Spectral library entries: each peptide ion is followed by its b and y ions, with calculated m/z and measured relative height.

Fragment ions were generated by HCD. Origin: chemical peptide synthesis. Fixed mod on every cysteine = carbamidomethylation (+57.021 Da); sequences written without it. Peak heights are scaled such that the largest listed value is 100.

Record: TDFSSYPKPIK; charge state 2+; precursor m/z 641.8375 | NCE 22
147.113 <17.7>(y1) 217.082 <25.7>(b2) 260.197 <2.3>(y2) 357.250 <22.9>(y3) 364.150 <14.1>(b3) 451.182 <8.7>(b4) 460.266 <2.4>(y8^2+) 485.345 <3.7>(y4)
533.800 <100.0>(y9^2+) 538.214 <3.9>(b5) 582.397 <40.2>(y5) 591.314 <11.8>(y10^2+) 701.278 <8.8>(b6) 745.461 <17.4>(y6) 832.493 <25.5>(y7) 919.525 <38.0>(y8)
926.425 <3.3>(b8) 1066.593 <23.4>(y9) 1136.562 <16.1>(b10) 1181.620 <1.8>(y10)

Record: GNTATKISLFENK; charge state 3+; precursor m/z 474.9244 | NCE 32
147.113 <16.0>(y1) 172.072 <35.3>(b2) 261.156 <68.8>(y2) 269.137 <9.8>(y4^2+) 273.119 <10.1>(b3) 325.679 <1.8>(y5^2+) 390.198 <26.8>(y3) 489.785 <15.2>(y8^2+)
537.267 <100.0>(y4) 540.308 <26.2>(y9^2+) 573.299 <1.5>(b6) 575.827 <21.8>(y10^2+) 626.351 <22.6>(y11^2+) 650.351 <34.8>(y5) 686.383 <4.6>(b7) 737.383 <85.3>(y6)
773.415 <5.3>(b8) 850.467 <49.4>(y7) 978.562 <10.3>(y8) 1079.609 <4.9>(y9)

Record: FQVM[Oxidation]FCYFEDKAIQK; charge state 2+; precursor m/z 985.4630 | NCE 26
147.113 <6.0>(y1) 275.171 <40.2>(y2) 276.134 <100.0>(b2) 375.203 <31.1>(b3) 388.255 <11.5>(y3) 459.293 <12.4>(y4) 522.238 <27.9>(b4) 587.388 <34.6>(y5)
669.307 <10.5>(b5) 702.414 <10.9>(y6) 798.365 <37.7>(y12^2+) 829.337 <10.4>(b6) 847.899 <87.0>(y13^2+) 911.929 <8.6>(y14^2+) 912.410 <30.2>(b14^2+) 1141.589 <16.8>(y9)
1301.620 <13.7>(y10) 1448.688 <31.9>(y11)

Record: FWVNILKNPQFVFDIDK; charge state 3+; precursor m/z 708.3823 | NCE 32
147.113 <8.9>(y1) 262.140 <19.0>(y2) 334.155 <100.0>(b2) 375.224 <13.8>(y3) 433.223 <8.6>(b3) 490.251 <12.2>(y4) 508.290 <0.4>(b8^2+) 547.266 <6.6>(b4)
554.787 <12.9>(y9^2+) 556.816 <1.3>(b9^2+) 611.809 <2.7>(y10^2+) 620.846 <0.7>(b10^2+) 637.319 <22.5>(y5) 660.350 <6.7>(b5) 675.856 <9.8>(y11^2+) 732.398 <12.5>(y12^2+)
736.388 <15.7>(y6) 773.434 <2.6>(b6) 788.940 <4.1>(y13^2+) 845.962 <16.7>(y14^2+) 883.456 <23.3>(y7) 895.496 <22.4>(y15^2+) 988.536 <2.0>(y16^2+) 989.017 <1.7>(b16^2+)
1011.515 <3.3>(y8) 1015.572 <5.3>(b8) 1108.567 <37.4>(y9) 1222.610 <20.5>(y10) 1240.684 <0.8>(b10) 1350.705 <7.4>(y11) 1463.789 <2.9>(y12)

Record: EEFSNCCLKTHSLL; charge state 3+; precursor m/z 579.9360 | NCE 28
132.102 <8.2>(y1) 245.186 <6.9>(y2) 259.092 <19.3>(b2) 332.218 <2.4>(y3) 349.713 <1.8>(y6^2+) 406.161 <1.2>(b3) 469.277 <5.7>(y4) 486.271 <4.6>(y8^2+)
566.286 <24.6>(y9^2+) 570.325 <7.8>(y5) 584.742 <1.5>(b9^2+) 623.308 <39.6>(y10^2+) 666.824 <100.0>(y11^2+) 698.420 <10.3>(y6) 740.358 <47.7>(y12^2+) 804.879 <1.5>(y13^2+)
811.504 <5.3>(y7) 971.534 <7.5>(y8) 1131.565 <3.5>(y9)

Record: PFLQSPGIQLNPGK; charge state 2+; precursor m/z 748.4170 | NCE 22
147.113 <3.5>(y1) 204.134 <3.8>(y2) 245.128 <67.8>(b2) 301.187 <88.7>(y3) 358.213 <50.1>(b3) 415.230 <21.2>(y4) 462.269 <4.1>(y9^2+) 486.271 <53.0>(b4)
528.314 <10.0>(y5) 569.814 <3.7>(y11^2+) 573.303 <63.3>(b5) 626.356 <16.5>(y12^2+) 656.373 <17.2>(y6) 670.356 <2.9>(b6) 699.891 <7.6>(y13^2+) 727.377 <10.2>(b7)
769.457 <3.7>(y7) 826.478 <7.7>(y8) 840.461 <13.1>(b8) 923.531 <100.0>(y9) 968.520 <5.9>(b9) 1010.563 <66.9>(y10) 1081.604 <10.8>(b10) 1138.621 <30.9>(y11)
1195.647 <26.4>(b11) 1251.706 <24.2>(y12) 1398.774 <2.8>(y13)

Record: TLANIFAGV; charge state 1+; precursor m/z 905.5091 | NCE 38
118.086 <2.4>(y1) 175.108 <7.3>(y2) 215.139 <100.0>(b2) 246.145 <5.9>(y3) 286.176 <46.9>(b3) 393.213 <1.6>(y4) 400.219 <47.2>(b4) 513.303 <16.2>(b5)
660.372 <0.9>(b6)